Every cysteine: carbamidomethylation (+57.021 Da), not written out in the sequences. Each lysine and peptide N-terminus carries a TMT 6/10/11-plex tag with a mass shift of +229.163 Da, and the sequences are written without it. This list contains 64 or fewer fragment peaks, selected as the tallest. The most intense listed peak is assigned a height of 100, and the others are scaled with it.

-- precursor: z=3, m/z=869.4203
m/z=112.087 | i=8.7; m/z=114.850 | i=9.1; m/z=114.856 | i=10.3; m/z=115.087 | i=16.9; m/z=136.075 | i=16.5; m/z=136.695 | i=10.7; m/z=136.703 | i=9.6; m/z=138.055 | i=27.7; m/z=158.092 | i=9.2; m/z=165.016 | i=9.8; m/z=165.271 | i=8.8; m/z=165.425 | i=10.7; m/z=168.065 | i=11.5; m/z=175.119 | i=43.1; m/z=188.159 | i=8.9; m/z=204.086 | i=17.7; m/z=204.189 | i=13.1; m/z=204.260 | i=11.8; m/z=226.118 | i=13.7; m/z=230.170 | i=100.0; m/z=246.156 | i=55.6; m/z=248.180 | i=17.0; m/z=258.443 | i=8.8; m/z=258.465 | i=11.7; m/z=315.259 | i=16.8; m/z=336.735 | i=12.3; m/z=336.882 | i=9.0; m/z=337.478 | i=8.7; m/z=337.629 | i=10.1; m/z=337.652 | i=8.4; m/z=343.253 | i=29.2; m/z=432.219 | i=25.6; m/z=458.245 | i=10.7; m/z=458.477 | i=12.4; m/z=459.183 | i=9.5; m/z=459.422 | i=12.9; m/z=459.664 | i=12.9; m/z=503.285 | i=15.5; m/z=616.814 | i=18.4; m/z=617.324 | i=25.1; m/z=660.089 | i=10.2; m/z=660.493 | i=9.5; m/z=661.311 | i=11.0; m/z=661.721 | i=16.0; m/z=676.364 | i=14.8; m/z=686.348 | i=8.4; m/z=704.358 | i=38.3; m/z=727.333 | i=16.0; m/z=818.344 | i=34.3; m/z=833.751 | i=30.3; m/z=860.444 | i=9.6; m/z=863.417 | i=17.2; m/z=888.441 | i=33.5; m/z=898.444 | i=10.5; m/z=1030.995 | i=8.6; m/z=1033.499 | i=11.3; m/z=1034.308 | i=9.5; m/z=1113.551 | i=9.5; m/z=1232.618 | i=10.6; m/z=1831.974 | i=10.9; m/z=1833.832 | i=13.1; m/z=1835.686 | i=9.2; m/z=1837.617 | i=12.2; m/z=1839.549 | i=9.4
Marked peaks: 175.119 is y1; 246.156 is y2; 432.219 is y4; 818.344 is y7; 1232.618 is y9; 616.814 is y9(2+); 343.253 is b1; 503.285 is b2; 617.324 is b3; 704.358 is b4; 888.441 is b6; 1113.551 is b8; 158.092 is y1-17; 686.348 is b4-18; 315.259 is a1; 676.364 is a4; 860.444 is a6; 863.417 is precursor-18(3+); 112.087 is imm. R-17; 230.170 is intact tag
Candidates, best first:
  LCNSPSPQM(+15.99)NGKPCEGEAR | very high, 99%
PTMs: oxidation on M9; Chemical formula: C100[13C]8H178N30[15N]2O36S3; Calculated monoisotopic mass: 2605.2453 Da; Error: -2.4 ppm; Explained intensity: 49%; Bond coverage: 11 of 18; Taxon: Mus musculus; Observed mass: 2605.239 Da

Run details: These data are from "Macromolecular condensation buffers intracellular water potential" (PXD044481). Source organism: Mus musculus. The sample: material: primary lung fibroblasts; tmt channels: control, hypoosmotic, hyperosmotic, low temperature, high temperature (duplicates) mixed in one run. Proteolysis was carried out with trypsin. Mass spectrometer: Q Exactive. Fragmentation method: HCD.